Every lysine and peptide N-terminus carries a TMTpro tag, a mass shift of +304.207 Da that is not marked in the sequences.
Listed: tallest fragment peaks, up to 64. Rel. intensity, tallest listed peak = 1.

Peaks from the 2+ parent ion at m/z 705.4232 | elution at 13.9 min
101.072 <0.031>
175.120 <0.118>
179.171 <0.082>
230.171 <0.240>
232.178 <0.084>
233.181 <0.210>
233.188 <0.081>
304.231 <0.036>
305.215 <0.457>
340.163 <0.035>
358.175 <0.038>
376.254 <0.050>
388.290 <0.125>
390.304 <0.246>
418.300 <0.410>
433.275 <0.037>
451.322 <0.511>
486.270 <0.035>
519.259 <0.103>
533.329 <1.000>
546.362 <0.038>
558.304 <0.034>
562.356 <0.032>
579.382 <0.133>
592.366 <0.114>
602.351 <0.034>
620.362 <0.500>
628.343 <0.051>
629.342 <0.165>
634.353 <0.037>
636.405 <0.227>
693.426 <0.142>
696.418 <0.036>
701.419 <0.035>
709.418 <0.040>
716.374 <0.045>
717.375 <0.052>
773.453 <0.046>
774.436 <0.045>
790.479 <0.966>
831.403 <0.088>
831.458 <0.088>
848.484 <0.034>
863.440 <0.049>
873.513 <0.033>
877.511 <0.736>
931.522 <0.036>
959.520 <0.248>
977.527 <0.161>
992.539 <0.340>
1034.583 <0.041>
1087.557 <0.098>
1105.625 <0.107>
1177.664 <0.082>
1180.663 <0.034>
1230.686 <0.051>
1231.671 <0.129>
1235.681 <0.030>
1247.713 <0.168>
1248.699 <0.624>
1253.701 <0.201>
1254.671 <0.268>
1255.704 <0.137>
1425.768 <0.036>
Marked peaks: [(451.322, "y1 +K"), (579.382, "y2 +Q"), (636.405, "y3 +G"), (693.426, "y4 +G"), (790.479, "y5 +P"), (877.511, "y6 +S"), (992.539, "y7 +D"), (418.300, "b1 +I"), (533.329, "b2 +D"), (620.362, "b3 +S"), (774.436, "b5 +PG"), (831.458, "b6 +G"), (959.520, "b7 +Q"), (562.356, "y2-NH3"), (773.453, "y5-NH3"), (602.351, "b3-H2O"), (390.304, "a1"), (592.366, "a3"), (931.522, "a7"), (696.418, "p-H2O++"), (340.163, "internal-PGGQ"), (101.072, "immonium Q"), (305.215, "tag ion")]
Assignment: IDSPGGQK (99%)
Modifications: only the fixed ones
Calculated monoisotopic mass: 1408.8171 Da
Precursor error: +10.4 ppm
Bond coverage: 7 of 7
Protein's organism: Mus musculus

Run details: The specimen is from Mus musculus. Tissue fractions run on short SDS gels, in-gel trypsin digestion, 18-plex TMT labeling, pooling, basic pH reverse phase fractionation; nano C18 90 min gradient, Q Exactive HF data-dependent HCD MS/MS. Experimental condition: run type: fraction series; material: white adipose tissue; fraction: basic pH reverse phase fraction 26. Protease used: trypsin. How were the spectra acquired? On Q Exactive HF, using HCD.